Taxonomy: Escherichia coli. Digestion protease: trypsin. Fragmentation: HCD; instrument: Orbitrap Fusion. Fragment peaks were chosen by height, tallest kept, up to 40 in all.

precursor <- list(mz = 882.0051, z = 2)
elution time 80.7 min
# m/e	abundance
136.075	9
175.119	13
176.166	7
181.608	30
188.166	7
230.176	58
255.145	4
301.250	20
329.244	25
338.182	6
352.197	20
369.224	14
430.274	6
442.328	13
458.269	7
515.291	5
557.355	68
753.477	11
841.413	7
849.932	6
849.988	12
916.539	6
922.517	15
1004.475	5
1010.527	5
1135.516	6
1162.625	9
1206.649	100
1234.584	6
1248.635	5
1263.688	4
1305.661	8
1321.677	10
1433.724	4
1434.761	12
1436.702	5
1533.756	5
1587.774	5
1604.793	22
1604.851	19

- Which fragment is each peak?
  m/z 175.119: y1
m/z 369.224: y3
m/z 1010.527: y8
m/z 1206.649: y10
m/z 1321.677: y11
m/z 1434.761: y12
m/z 329.244: b1
m/z 442.328: b2
m/z 557.355: b3
m/z 753.477: b5
m/z 916.539: b6
m/z 255.145: y2-NH3
m/z 352.197: y3-NH3
m/z 1162.625: b8-H2O
m/z 1263.688: b9-H2O
m/z 136.075: imm. Y

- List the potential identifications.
  (+229.16)-VLDPVYTYTLPPR
Match probability: 0.99

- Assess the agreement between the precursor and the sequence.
  The calculated m/z equals 882.0007; accordingly, the error equals +5.0 ppm.

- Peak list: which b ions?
  b1, b2, b3, b5 and b6.